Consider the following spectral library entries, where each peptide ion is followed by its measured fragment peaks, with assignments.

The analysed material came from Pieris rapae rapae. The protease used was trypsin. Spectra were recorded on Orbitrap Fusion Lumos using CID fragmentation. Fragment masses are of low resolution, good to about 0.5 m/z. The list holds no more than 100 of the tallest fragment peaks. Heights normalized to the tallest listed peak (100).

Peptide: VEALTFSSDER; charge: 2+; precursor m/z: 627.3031
peak 201.08 I=2 a2
peak 229.09 I=4 b2
peak 300.33 I=4
peak 304.05 I=3 y2
peak 335.62 I=2
peak 378.53 I=2
peak 385.15 I=3 a4
peak 413.14 I=2 b4
peak 418.89 I=2
peak 452.36 I=2
peak 456.96 I=2
peak 458.25 I=2
peak 468.27 I=3
peak 469.23 I=7
peak 472.94 I=2
peak 477.13 I=2
peak 496.06 I=3
peak 502.87 I=3
peak 504.14 I=3
peak 506.19 I=4 y4
peak 507.08 I=2 y4 iso1
peak 512.37 I=2
peak 513.95 I=3
peak 524.96 I=2
peak 529.28 I=100
peak 530.24 I=13
peak 531.24 I=6
peak 533.29 I=2
peak 535.50 I=2
peak 539.58 I=3
peak 553.27 I=4
peak 554.32 I=2
peak 557.22 I=4
peak 561.48 I=6
peak 567.09 I=14
peak 568.23 I=2
peak 570.59 I=2
peak 572.63 I=5
peak 574.58 I=9
peak 577.90 I=3
peak 578.92 I=2
peak 580.03 I=3
peak 585.39 I=5
peak 587.55 I=2
peak 588.22 I=2
peak 589.00 I=3
peak 591.04 I=3
peak 592.06 I=2
peak 592.93 I=10 y5
peak 593.92 I=4 y5 iso1
peak 594.98 I=3
peak 595.99 I=4
peak 596.75 I=4
peak 597.85 I=8
peak 599.45 I=5
peak 600.62 I=18
peak 601.55 I=2
peak 602.49 I=3
peak 603.57 I=2
peak 604.72 I=3
peak 606.07 I=2
peak 607.06 I=9
peak 607.88 I=3
peak 609.07 I=19
peak 609.93 I=20
peak 610.84 I=2
peak 614.79 I=8
peak 615.56 I=3
peak 616.19 I=2
peak 618.17 I=30 precursor-H2O^2
peak 618.90 I=2
peak 619.74 I=3
peak 620.58 I=2
peak 643.11 I=2
peak 661.25 I=5 b6
peak 696.25 I=2
peak 702.93 I=6
peak 703.85 I=2
peak 722.03 I=3
peak 725.27 I=2
peak 730.28 I=2
peak 740.24 I=12 y6
peak 741.33 I=4 y6 iso1
peak 746.21 I=4
peak 748.42 I=2
peak 762.14 I=2
peak 764.99 I=2
peak 768.29 I=2
peak 785.31 I=3
peak 803.34 I=2
peak 817.19 I=2
peak 841.36 I=11 y7
peak 842.18 I=5 y7 iso1
peak 865.51 I=2
peak 896.70 I=2
peak 932.29 I=2
peak 938.15 I=2
peak 954.30 I=3 y8
peak 1025.32 I=5 y9
peak 1026.31 I=5
ID confidence: high

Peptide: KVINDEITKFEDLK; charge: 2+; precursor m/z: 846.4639
peak 472.15 I=8
peak 547.30 I=8
peak 570.16 I=11 b5
peak 579.14 I=10
peak 580.29 I=16
peak 614.12 I=19
peak 651.24 I=16 y5
peak 662.90 I=9
peak 668.41 I=12
peak 676.53 I=11 y11^2
peak 680.52 I=21
peak 681.43 I=14
peak 682.08 I=10
peak 689.44 I=49
peak 690.43 I=24
peak 694.84 I=17
peak 695.84 I=8
peak 699.39 I=9 b6
peak 701.68 I=10
peak 702.48 I=12
peak 706.34 I=9
peak 707.74 I=18
peak 712.88 I=12
peak 716.66 I=13
peak 717.35 I=15
peak 723.97 I=9
peak 732.81 I=53 y12^2
peak 733.97 I=17
peak 738.36 I=12
peak 739.15 I=12
peak 746.73 I=9
peak 748.19 I=22
peak 750.96 I=14
peak 753.75 I=14
peak 757.70 I=11
peak 759.39 I=23
peak 764.81 I=17
peak 773.49 I=29
peak 779.45 I=14 y6
peak 780.46 I=18
peak 782.49 I=23
peak 783.72 I=16
peak 789.26 I=10
peak 796.45 I=8
peak 798.12 I=15
peak 805.14 I=14
peak 806.31 I=30
peak 808.93 I=14
peak 809.66 I=15
peak 811.12 I=78
peak 812.17 I=24
peak 814.29 I=14
peak 815.20 I=17
peak 818.14 I=18
peak 820.05 I=29
peak 821.77 I=11
peak 822.54 I=14
peak 823.53 I=9
peak 824.71 I=13
peak 825.39 I=10
peak 826.17 I=76
peak 827.08 I=11
peak 828.00 I=54
peak 828.95 I=93
peak 829.91 I=12
peak 830.98 I=15
peak 835.91 I=10
peak 837.50 I=89 precursor-H2O^2
peak 838.79 I=46
peak 873.34 I=9
peak 880.33 I=15 y7
peak 882.57 I=23
peak 895.46 I=8 b8-H2O
peak 897.92 I=8
peak 914.87 I=14
peak 929.92 I=10
peak 933.91 I=10
peak 936.72 I=8
peak 971.62 I=14
peak 972.76 I=12
peak 996.91 I=11
peak 1003.10 I=100
peak 1004.00 I=54
peak 1005.37 I=10
peak 1016.49 I=9
peak 1044.43 I=19
peak 1052.81 I=8
peak 1085.96 I=16
peak 1122.46 I=16 y9
peak 1194.53 I=10
peak 1205.41 I=9
peak 1206.71 I=13
peak 1237.53 I=15 y10
peak 1272.82 I=13
peak 1318.73 I=10
peak 1351.69 I=16 y11
peak 1432.63 I=30 b12
peak 1433.58 I=21 b12 iso1
peak 1464.64 I=14 y12
peak 1465.66 I=8 y12 iso1
ID confidence: high